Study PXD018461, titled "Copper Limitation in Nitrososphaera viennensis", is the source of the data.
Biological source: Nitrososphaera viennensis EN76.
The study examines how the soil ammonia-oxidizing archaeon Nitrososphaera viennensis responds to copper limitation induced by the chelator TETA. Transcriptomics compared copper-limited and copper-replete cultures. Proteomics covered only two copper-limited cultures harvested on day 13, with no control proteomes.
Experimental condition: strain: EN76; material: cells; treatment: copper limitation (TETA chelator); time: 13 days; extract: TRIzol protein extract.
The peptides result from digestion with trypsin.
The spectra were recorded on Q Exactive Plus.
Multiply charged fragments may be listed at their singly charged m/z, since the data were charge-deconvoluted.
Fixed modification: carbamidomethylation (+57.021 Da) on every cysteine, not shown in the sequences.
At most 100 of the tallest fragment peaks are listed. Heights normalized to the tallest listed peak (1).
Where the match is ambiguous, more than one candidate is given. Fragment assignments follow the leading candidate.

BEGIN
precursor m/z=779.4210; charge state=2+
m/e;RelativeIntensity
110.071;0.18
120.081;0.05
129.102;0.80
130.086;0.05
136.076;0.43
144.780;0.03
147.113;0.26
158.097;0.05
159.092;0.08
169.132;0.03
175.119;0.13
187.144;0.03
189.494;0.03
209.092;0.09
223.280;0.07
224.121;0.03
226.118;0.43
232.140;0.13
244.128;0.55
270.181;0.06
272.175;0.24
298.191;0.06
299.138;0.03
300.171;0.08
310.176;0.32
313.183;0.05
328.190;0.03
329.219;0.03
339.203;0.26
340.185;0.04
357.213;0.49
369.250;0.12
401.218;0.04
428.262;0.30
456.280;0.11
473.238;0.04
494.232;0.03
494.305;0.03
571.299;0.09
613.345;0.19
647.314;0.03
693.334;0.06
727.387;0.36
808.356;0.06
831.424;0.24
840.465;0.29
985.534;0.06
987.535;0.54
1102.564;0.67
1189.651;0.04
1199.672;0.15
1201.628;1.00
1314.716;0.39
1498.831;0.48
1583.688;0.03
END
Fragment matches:
ion	m/z
y1	175.119
y2	232.140
y4	428.262
y6	613.345
y7	727.387
y8	840.465
y9	987.535
y10	1102.564
y11	1201.628
y12	1314.716
b2	244.128
b3	357.213
b4	456.280
b2-18	226.118
b3-18	339.203
b3-17	340.185
a3	329.219
immonium F	120.081
Sequence: DKIVDFLNGQPVGR, 0.99
PTMs: none
Elemental formula: C69H112N20O21
Calculated monoisotopic mass: 1556.8311 Da
Precursor mass error: -2.3 ppm
Intensity explained: 57%
Bond coverage: 10 of 13
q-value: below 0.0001
Taxon: Nitrososphaera viennensis
Observed mass: 1556.827 Da